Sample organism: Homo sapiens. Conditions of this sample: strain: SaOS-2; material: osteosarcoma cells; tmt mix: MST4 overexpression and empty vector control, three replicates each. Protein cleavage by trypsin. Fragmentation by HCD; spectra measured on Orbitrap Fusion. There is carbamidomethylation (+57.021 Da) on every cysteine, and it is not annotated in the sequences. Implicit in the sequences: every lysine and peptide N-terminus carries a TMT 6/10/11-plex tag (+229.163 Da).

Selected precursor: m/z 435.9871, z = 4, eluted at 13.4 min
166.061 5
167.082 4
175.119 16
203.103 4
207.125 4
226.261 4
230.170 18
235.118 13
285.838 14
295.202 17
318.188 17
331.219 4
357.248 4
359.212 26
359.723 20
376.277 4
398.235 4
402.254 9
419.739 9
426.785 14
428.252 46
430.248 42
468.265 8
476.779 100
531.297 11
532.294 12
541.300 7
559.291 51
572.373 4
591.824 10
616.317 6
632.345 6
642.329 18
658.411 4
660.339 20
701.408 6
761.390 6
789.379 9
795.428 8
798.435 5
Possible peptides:
  EAETEPHEGKR, 99%
Modifications: only the fixed ones
Molecular formula: C68[13C]8H123N19[15N]2O25
Mass error: -0.9 ppm
Bonds covered: 9 of 10
Protein match: Protein BUD31 homolog (BUD31, P41223)
Location: 31-41
Measured neutral mass: 1739.919 Da
Order not shown by the fragments: G9-K10
Fragment ions:
* 175.119 = y1
* 207.125 = internal-PH-CO
* 230.170 = cleaved tag
* 235.118 = internal-PH
* 285.838 = y5+++
* 295.202 = y3++
* 318.188 = y6+++
* 331.219 = a1
* 359.212 = b1
* 359.723 = y4++
* 402.254 = a2
* 419.739 = y5-NH3++
* 428.252 = y5++
* 430.248 = b2
* 468.265 = y6-NH3++
* 476.779 = y6++
* 531.297 = a3
* 532.294 = y7-H2O++
* 541.300 = y7++
* 559.291 = b3
* 572.373 = y3-NH3
* 591.824 = y8++
* 632.345 = a4
* 642.329 = b4-H2O
* 660.339 = b4
* 701.408 = y4-NH3
* 761.390 = a5
* 789.379 = b5